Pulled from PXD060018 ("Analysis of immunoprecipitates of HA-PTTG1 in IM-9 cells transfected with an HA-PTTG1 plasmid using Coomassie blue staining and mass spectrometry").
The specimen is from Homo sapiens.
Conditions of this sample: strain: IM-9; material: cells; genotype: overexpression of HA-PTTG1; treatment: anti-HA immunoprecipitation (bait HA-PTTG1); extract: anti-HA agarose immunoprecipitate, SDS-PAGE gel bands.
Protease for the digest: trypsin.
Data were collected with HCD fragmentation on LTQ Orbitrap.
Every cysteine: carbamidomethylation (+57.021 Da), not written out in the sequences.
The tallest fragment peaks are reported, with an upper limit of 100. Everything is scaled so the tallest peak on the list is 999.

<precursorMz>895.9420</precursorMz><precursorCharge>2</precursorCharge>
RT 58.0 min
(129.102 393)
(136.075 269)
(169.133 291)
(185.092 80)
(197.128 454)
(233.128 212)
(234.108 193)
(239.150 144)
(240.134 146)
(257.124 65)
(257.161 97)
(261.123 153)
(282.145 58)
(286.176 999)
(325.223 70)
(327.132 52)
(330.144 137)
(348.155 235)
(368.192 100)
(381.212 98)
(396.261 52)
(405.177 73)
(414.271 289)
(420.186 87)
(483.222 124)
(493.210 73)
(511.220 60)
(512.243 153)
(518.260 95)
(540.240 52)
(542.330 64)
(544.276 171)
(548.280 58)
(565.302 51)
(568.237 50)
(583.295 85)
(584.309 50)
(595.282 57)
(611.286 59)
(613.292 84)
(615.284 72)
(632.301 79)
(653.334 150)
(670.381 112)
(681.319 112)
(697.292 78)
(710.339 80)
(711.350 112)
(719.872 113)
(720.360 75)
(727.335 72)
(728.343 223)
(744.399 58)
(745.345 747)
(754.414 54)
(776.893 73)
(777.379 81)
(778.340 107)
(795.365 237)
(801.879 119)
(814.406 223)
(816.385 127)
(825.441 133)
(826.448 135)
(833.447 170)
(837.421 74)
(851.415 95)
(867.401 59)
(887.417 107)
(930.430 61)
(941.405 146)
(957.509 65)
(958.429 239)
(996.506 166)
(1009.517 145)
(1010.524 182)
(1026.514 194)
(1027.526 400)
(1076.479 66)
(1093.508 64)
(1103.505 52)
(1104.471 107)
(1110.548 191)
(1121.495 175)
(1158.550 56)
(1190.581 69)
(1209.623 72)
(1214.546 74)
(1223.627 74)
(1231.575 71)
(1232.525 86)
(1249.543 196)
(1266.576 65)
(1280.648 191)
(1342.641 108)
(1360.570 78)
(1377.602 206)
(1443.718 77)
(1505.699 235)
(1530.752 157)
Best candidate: YPSYGLNYYQQKPVA
Est. probability: 99%
Calculated monoisotopic mass: 1789.8675 Da
Mass error: +1.1 ppm
Backbone bonds with an ion: 14 of 14
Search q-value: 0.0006
Assigned peaks: 286.176 y3, 414.271 y4, 542.330 y5, 670.381 y6, 833.447 y7, 996.506 y8, 1110.548 y9, 1223.627 y10, 1280.648 y11, 1443.718 y12, 1530.752 y13, 814.406 y14++, 261.123 b2, 348.155 b3, 511.220 b4, 568.237 b5, 681.319 b6, 795.365 b7, 958.429 b8, 1121.495 b9, 1249.543 b10, 1377.602 b11, 1505.699 b12, 801.879 b13++, 851.415 b14++, 396.261 y4-H2O, 330.144 b3-H2O, 493.210 b4-H2O, 778.340 b7-NH3, 941.405 b8-NH3, 1104.471 b9-NH3, 1232.525 b10-NH3, 1360.570 b11-NH3, 233.128 a2, 483.222 a4, 540.240 a5, 930.430 a8, 887.417 precursor-NH3++, 169.133 PV-CO internal, 185.092 PS internal, 197.128 PV internal, 257.124 QQ internal, 257.161 QK internal, 325.223 KPV internal, 327.132 YY internal, 405.177 PSYG internal, 420.186 YQQ internal, 518.260 PSYGL internal, 548.280 YQQK internal, 632.301 PSYGLN internal, 136.075 imm(Y)